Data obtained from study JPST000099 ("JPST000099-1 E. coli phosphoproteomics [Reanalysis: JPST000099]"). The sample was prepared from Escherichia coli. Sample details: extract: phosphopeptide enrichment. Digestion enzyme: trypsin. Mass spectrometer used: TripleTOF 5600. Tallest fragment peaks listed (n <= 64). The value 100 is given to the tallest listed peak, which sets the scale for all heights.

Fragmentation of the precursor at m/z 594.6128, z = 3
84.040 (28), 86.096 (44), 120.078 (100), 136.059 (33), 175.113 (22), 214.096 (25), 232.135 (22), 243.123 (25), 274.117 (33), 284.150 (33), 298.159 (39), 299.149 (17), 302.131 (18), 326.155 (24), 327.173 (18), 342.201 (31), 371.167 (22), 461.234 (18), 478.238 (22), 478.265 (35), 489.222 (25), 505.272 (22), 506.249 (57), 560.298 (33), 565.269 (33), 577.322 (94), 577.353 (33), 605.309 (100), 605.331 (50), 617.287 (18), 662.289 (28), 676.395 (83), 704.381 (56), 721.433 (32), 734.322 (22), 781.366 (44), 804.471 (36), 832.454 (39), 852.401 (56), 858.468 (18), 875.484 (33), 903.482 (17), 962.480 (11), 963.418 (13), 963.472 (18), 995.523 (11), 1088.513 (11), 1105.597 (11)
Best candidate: RWYVVQAFS[Phospho]GFEGR
Estimated confidence: highly likely
Chemical formula: C80H113N22O23P
Calculated monoisotopic mass: 1780.8087 Da
Explained intensity: 47%
Bonds covered: 7 of 13
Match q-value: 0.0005
Source protein: Transcription termination/antitermination protein NusG (nusG, P0AFG1)
Position in protein: 8-21
Measured neutral mass: 1780.817 Da
Annotation:
* 605.309 = b4
* 120.078 = Imm-F
* 577.322 = a4
* 506.249 = b3
* 704.381 = b5
* 852.401 = y8-H3PO4
* 781.366 = y7-H3PO4
* 832.454 = b6
* 478.265 = a3
* 560.298 = b9-H3PO4++
* 565.269 = y5
* 875.484 = a7
* 489.222 = b3-NH3
* 326.155 = b2-NH3
* 232.135 = y2
* 903.482 = b7